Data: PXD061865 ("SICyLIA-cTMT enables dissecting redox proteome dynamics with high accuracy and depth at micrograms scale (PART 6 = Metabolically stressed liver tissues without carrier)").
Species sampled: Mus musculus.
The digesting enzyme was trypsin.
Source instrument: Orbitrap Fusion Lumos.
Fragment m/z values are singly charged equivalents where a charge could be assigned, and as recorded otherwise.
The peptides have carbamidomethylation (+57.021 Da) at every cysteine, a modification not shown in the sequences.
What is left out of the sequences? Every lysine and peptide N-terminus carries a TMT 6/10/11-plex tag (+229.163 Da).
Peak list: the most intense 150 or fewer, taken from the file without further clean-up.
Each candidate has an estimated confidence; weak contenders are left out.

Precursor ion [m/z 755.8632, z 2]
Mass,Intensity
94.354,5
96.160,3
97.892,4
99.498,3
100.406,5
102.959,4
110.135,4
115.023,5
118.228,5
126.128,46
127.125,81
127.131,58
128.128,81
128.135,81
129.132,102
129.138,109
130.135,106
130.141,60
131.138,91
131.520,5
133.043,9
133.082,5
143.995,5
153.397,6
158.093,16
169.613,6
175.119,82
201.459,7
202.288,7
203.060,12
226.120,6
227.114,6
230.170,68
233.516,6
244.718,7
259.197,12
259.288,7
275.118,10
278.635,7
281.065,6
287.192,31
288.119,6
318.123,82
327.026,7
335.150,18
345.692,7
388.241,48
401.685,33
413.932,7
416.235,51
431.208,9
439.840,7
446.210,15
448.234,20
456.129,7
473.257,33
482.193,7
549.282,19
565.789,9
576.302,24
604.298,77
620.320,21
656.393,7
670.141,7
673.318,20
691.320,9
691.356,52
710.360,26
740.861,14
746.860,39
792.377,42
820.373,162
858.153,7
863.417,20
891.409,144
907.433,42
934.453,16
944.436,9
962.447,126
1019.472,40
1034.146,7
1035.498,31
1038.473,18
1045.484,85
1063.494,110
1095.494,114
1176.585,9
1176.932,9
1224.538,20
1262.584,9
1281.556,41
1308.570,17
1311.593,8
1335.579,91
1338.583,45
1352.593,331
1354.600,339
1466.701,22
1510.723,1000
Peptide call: GEGMSQ(deam)AATICR - high
Formula: C57[13C]4H104N17[15N]O22S2 | Monoisotopic mass: 1509.7119 Da | Mass error: -0.0 ppm | Matched intensity: 74% | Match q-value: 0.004 | Neutral mass: 1509.712 Da
Labelled peaks:
  126.128 reporter ion
  127.125 reporter ion
  127.131 reporter ion
  128.128 reporter ion
  128.135 reporter ion
  129.132 reporter ion
  129.138 reporter ion
  130.135 reporter ion
  130.141 reporter ion
  131.138 reporter ion
  133.043 immonium C(cam)
  158.093 y1-17
  175.119 y1
  230.170 whole tag
  259.197 a1
  287.192 b1
  288.119 SQ(deam)A internal
  318.123 y2-17
  335.150 y2
  388.241 a2
  416.235 b2
  431.208 y3-17
  446.210 ATIC internal
  448.234 y3
  473.257 b3
  549.282 y4
  576.302 a4
  604.298 b4
  620.320 y5
  673.318 b5-18
  691.356 y6
  746.860 p-18^2+
  792.377 a6
  820.373 b6
  863.417 a7
  891.409 b7
  907.433 y8
  934.453 a8
  944.436 b8-18
  962.447 b8
  1035.498 a9
  1038.473 y9
  1045.484 b9-18
  1063.494 b9
  1095.494 y10
  1176.585 b10
  1224.538 y11
  1510.723 p